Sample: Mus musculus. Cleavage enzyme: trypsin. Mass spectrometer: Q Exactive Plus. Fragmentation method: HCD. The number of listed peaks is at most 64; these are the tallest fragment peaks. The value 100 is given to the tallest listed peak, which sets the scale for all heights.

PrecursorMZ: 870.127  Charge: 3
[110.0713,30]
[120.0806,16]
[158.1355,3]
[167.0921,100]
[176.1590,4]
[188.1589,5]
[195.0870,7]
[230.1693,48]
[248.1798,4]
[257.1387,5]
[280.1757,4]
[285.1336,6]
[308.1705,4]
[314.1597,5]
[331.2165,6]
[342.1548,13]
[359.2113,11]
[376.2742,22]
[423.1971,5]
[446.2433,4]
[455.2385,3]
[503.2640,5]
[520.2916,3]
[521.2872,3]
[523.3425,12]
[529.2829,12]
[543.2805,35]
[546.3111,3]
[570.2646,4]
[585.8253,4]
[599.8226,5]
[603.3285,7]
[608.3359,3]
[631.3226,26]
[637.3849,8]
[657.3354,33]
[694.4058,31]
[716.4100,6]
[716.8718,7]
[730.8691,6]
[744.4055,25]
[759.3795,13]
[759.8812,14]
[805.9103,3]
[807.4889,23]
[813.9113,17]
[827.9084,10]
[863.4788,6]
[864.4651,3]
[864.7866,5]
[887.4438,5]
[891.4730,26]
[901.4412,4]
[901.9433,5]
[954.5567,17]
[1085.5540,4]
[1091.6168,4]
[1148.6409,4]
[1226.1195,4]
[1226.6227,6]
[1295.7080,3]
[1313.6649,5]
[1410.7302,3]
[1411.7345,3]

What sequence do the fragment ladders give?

From precursor m/z 870.127 and charge 3+, the neutral mass comes to 2607.359 Da.

y ions: C-terminus first, starting mass water plus a proton (19.018):
y1 376.2742: +357.2564 = K(+229.16)
y2 523.3425: +147.0683 = F
y3 637.3849: +114.0424 = N
y4 694.4058: +57.0209 = G
y5 807.4889: +113.0831 = L/I
y6 954.5567: +147.0678 = F
y7 1091.6168: +137.0601 = H
y8 1148.6409: +57.0241 = G
y9 1295.7080: +147.0671 = F
y10 1410.7302: +115.0222 = D
Between the last y ion and the whole peptide (MH+): 1197.64 = unidentified residues

b series (read from the N-terminus; start 1.007, a proton):
b1 359.2113: +358.2040 = E with the terminal +229.16
b2 446.2433: +87.0320 = S
b3 503.2640: +57.0207 = G
b4 631.3226: +128.0586 = Q
b5 744.4055: +113.0829 = L/I
b6 891.4730: +147.0675 = F
b7 1085.5540: +194.0810 = H(+57.02)
b9 1313.6649: +228.1109 = maybe D + L/I, or E + V, or M + P; order not shown

Joining the ladders at b 1085.5540 and y 1410.7302: 113.09 = L/I

The spectrum is assigned to (tmt)-ESGQLFH(cam)IDFGHFLGNFK(tmt), calculated mass 2607.364 Da. The ladders do not distinguish L from I.

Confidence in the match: high
Ion assignments: 110.0713 is immonium H | 120.0806 is immonium F | 167.0921 is int(GH-CO) | 195.0870 is int(GH) | 230.1693 is intact tag | 257.1387 is int(HF-CO) | 280.1757 is int(H(cam)I-CO) | 285.1336 is int(HF) | 308.1705 is int(H(cam)I) | 314.1597 is int(FH(cam)-CO) | 331.2165 is a1 | 342.1548 is int(FH(cam)) | 359.2113 is b1 | 376.2742 is y1 | 423.1971 is int(H(cam)ID) | 446.2433 is b2 | 455.2385 is int(LFH(cam)) | 503.2640 is b3 | 523.3425 is y2 | 543.2805 is b7^2 | 546.3111 is y7^2 | 570.2646 is int(FH(cam)ID) | 599.8226 is b8^2 | 603.3285 is a4 | 631.3226 is b4 | 637.3849 is y3 | 657.3354 is b9^2 | 694.4058 is y4 | 716.4100 is a5 | 730.8691 is b10^2 | 744.4055 is b5 | 759.3795 is b11^2 | 759.8812 is b11^2 M+1 | 807.4889 is y5 | 827.9084 is b12^2 | 863.4788 is a6 | 891.4730 is b6 | 901.4412 is b13^2 | 901.9433 is b13^2 M+1 | 954.5567 is y6 | 1085.5540 is b7 | 1091.6168 is y7 | 1148.6409 is y8 | 1295.7080 is y9 | 1313.6649 is b9 | 1410.7302 is y10 | 1411.7345 is y10 M+1